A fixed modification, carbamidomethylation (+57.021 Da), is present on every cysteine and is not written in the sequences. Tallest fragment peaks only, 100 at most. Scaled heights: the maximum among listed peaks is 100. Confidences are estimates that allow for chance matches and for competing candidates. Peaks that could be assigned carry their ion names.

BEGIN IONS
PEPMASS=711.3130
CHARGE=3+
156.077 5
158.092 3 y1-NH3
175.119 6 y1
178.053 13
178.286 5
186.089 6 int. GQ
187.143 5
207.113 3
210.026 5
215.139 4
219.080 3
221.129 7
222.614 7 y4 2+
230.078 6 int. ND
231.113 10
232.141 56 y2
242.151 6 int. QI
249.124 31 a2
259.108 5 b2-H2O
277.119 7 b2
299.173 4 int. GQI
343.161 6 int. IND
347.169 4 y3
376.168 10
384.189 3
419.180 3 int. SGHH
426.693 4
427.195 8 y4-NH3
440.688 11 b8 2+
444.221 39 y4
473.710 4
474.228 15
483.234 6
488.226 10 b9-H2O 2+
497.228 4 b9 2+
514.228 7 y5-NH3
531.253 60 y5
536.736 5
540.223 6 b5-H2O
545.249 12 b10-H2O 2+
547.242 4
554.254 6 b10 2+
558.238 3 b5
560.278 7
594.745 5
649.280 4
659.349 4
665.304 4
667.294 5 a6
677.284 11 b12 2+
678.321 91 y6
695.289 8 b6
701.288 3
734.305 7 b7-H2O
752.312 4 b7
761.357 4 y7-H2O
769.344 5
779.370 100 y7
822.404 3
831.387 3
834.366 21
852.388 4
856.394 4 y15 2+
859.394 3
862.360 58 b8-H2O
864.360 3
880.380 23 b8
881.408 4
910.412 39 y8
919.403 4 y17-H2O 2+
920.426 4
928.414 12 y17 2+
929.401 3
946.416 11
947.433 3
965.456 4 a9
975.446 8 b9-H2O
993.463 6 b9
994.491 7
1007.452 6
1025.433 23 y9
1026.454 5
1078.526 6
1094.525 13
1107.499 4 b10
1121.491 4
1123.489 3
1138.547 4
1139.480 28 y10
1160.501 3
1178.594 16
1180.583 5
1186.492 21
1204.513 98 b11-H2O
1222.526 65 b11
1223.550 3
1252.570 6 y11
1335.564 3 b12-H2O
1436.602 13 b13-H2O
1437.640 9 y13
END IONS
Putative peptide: EFSGHHGQINDMTFSPDGR (near certain)
Modifications: none; Elemental formula: C90H130N28O31S; Monoisotopic mass: 2130.9178 Da; Precursor error: -0.3 ppm; Precursor neutral mass: 2130.917 Da; Order not shown by the fragments: E1-F2, S3-G4

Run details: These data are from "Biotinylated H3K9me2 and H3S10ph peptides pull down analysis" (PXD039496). Species of origin: Mus musculus. Sample details: strain: EGFP-SSC cell line; material: spermatogonial stem cell lysate; treatment: H3S10ph peptide bait; time: 48 h differentiation co-culture; extract: biotin-streptavidin peptide pull-down, on-bead digest. Protease: trypsin. Mass spectrometer: Orbitrap Fusion Lumos. The software merged each recognised isotope cluster into one peak at charge 1.